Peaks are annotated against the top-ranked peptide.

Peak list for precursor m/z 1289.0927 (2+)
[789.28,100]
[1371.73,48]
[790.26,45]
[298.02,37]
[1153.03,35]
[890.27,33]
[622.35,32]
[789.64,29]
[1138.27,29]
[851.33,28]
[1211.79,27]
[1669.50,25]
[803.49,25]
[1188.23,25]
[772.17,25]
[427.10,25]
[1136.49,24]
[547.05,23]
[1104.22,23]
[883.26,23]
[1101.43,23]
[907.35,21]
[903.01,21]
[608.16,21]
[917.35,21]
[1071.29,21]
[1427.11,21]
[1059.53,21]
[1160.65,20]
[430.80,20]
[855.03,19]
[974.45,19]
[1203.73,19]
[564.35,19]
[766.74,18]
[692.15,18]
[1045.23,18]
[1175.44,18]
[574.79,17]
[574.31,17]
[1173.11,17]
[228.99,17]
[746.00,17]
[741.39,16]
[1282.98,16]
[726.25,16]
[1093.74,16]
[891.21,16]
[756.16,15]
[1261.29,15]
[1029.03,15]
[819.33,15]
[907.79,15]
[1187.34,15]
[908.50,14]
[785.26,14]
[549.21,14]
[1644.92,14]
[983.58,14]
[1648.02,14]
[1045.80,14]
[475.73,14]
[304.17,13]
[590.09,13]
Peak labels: 564.35 -> y5 | 692.15 -> y6 | 789.28 -> y7 | 1136.49 -> y10 | 1669.50 -> y14 | 228.99 -> b2 | 1071.29 -> b9 | 298.02 -> b3-H2O | 890.27 -> b8-H2O | 549.21 -> a5
Call: NNSFNTETYQEIFSLPQNSSEK 0.90
Molecular formula: C111H165N29O42; Calculated monoisotopic mass: 2576.1667 Da; Share of listed intensity explained: 22%; Bonds covered: 7 of 21; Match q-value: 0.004; Source protein: Metallophosphoesterase (Tery_0082, Q11A84); Organism: Trichodesmium erythraeum; Measured neutral mass: 2576.171 Da

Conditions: Sample species: Trichodesmium erythraeum IMS101. The peptides come from proteins digested with trypsin. For these measurements the instrument was Orbitrap Fusion. Fragments were measured at unit resolution, so match them within 0.5 m/z.